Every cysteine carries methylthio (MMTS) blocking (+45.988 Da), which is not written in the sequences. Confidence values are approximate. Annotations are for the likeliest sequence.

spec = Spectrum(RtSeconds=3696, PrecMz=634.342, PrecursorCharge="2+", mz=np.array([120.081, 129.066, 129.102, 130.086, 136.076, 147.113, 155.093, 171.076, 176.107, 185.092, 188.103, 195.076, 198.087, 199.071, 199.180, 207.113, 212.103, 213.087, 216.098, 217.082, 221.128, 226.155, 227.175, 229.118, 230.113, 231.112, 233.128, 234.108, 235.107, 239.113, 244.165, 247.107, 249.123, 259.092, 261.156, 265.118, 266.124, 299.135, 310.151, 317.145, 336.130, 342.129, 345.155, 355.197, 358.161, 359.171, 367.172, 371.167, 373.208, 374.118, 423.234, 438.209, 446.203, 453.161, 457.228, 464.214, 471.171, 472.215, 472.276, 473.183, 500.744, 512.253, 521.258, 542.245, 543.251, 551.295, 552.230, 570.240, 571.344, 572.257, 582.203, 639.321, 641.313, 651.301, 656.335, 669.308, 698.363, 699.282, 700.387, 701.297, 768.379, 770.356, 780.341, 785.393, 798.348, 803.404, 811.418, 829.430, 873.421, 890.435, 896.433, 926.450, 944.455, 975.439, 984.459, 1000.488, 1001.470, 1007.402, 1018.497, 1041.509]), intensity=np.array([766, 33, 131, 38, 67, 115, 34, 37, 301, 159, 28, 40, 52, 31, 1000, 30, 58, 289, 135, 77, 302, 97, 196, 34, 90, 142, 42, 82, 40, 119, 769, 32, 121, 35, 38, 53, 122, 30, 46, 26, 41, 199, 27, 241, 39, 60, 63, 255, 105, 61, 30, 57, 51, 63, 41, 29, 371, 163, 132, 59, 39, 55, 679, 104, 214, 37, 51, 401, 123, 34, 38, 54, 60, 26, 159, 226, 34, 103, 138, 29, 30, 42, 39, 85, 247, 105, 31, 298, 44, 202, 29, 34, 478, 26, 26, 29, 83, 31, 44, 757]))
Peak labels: 147.113 (y1), 244.165 (y2), 373.208 (y3), 472.276 (y4), 571.344 (y5), 700.387 (y6), 829.430 (y7), 944.455 (y8), 1041.509 (y9), 521.258 (y9^2), 227.175 (b2), 129.102 (y1-18), 130.086 (y1-17), 226.155 (y2-18), 355.197 (y3-18), 811.418 (y7-18), 926.450 (y8-18), 464.214 (y8-17^2), 512.253 (y9-18^2), 199.180 (a2), 342.129 (internal PDE), 358.161 (internal EEV), 374.118 (internal DEE), 457.228 (internal EEVV), 471.171 (internal PDEE), 570.240 (internal PDEEV), 669.308 (internal PDEEVV)
Candidate sequences:
* IIPDEEVVEPK (prob. 99%)
Elemental formula: C57H94N12O20
Theoretical neutral mass: 1266.6707 Da
Bond coverage: 9 of 10
Taxon: Marchantia polymorpha
Measured neutral mass: 1266.669 Da

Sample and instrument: Taxonomy: Marchantia polymorpha. Proteolysis was carried out with trypsin. Instrument: Orbitrap Exploris 480, HCD.